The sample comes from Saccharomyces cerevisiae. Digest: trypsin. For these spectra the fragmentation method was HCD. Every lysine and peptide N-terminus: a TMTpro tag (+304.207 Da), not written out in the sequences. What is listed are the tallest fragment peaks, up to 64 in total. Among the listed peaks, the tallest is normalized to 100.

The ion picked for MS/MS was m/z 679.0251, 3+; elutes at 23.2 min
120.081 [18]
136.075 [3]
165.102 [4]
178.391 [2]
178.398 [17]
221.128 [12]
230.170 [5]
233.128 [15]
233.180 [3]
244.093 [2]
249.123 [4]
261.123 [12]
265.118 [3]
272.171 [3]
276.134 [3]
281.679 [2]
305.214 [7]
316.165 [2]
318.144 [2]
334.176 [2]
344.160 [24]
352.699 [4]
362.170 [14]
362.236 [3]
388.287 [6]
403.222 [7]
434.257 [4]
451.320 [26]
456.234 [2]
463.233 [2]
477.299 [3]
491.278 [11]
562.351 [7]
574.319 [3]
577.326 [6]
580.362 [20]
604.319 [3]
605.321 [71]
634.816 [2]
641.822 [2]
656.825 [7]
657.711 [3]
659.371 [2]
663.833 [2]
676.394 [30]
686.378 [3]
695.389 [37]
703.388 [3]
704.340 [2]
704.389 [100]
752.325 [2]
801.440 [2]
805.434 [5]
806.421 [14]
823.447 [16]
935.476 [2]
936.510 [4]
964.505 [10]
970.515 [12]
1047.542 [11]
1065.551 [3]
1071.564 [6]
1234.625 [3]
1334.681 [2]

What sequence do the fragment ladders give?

Since the precursor at m/z 679.0251 has charge 3+, its neutral mass is 2034.053 Da.

y series from the C-terminal end, starting value H2O + H+ (19.018):
y1 451.320: +432.302 = K(+304.21)
y2 580.362: +129.042 = E
y3 695.389: +115.027 = D
y4 823.447: +128.058 = Q
y5 970.515: +147.068 = F
y6 1071.564: +101.049 = T
y7 1234.625: +163.061 = Y
Intact peptide (MH+) less the final y ion: 800.44 = residues left unassigned

Start at 1.007 (a proton) and follow the b series from the N-terminus:
b1 362.236: +361.229 = G with the terminal +304.21
b2 491.278: +129.042 = E
b3 605.321: +114.043 = N
b4 704.389: +99.068 = V
b5 801.440: +97.051 = P
b6 964.505: +163.065 = Y
b7 1065.551: +101.046 = T

The peptide that matches is GENVPYTFQDEK, with a calculated mass of 2034.056 Da.

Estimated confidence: 0.99
Assigned peaks:
Imm-F 120.081
Imm-Y 136.075
internal-TF-CO 221.128
internal-PY-CO 233.128
internal-EN 244.093
internal-TF 249.123
internal-PY 261.123
internal-YT 265.118
internal-FQ 276.134
y(2)-H2O++ 281.679
tag ion 305.214
internal-PYT-H2O 344.160
internal-PYT 362.170
b(1) 362.236
y(4)-H2O++ 403.222
y(1) 451.320
b(2) 491.278
y(2)-H2O 562.351
a(3) 577.326
y(2) 580.362
b(3) 605.321
a(4) 676.394
b(4)-H2O 686.378
y(3) 695.389
b(4) 704.389
internal-PYTFQD 752.325
b(5) 801.440
y(4)-H2O 805.434
y(4)-NH3 806.421
y(4) 823.447
a(6) 936.510
b(6) 964.505
y(5) 970.515
b(7)-H2O 1047.542
b(7) 1065.551
y(6) 1071.564
y(7) 1234.625